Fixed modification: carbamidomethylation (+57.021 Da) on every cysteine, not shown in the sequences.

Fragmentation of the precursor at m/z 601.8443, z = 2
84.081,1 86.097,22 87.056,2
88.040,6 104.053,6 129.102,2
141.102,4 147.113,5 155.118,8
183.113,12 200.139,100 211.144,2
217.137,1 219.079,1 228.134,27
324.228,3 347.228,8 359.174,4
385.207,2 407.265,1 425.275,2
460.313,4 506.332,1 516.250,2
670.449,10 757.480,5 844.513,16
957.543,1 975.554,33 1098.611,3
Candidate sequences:
#1 NIMSSPLITVK 99%
Mods: none | Molecular formula: C53H95N13O16S | Calculated monoisotopic mass: 1201.6740 Da | Precursor error: +0.0 ppm | Backbone bonds with an ion: 7 of 10 | From protein: CBS domain-containing protein (NVIE_003940, A0A060HMZ3) | Neutral mass: 1201.674 Da
Peak annotations: {"a(2)": 200.139, "y(9)": 975.554, "b(2)": 228.134, "Imm-L/I": 86.097, "y(8)": 844.513, "y(6)": 670.449, "y(3)": 347.228, "Imm-M": 104.053, "y(1)": 147.113, "y(7)": 757.480, "y(4)": 460.313, "b(3)": 359.174, "internal PLI": 324.228, "internal PL": 211.144, "y(1)-H2O": 129.102, "internal SSPL": 385.207, "a(1)": 87.056, "internal PLIT": 425.275, "y(9)-H2O": 957.543, "internal MS": 219.079, "Imm-K-NH3": 84.081}

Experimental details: The biological source of the sample is Nitrososphaera viennensis EN76. Experimental condition: strain: EN76; material: cells; treatment: copper limitation (TETA chelator); time: 13 days; extract: TRIzol protein extract. Digest: trypsin. Measured on Q Exactive Plus. Peaks come from MaxQuant's processed lists, in which most multiply charged fragments are given as 1+.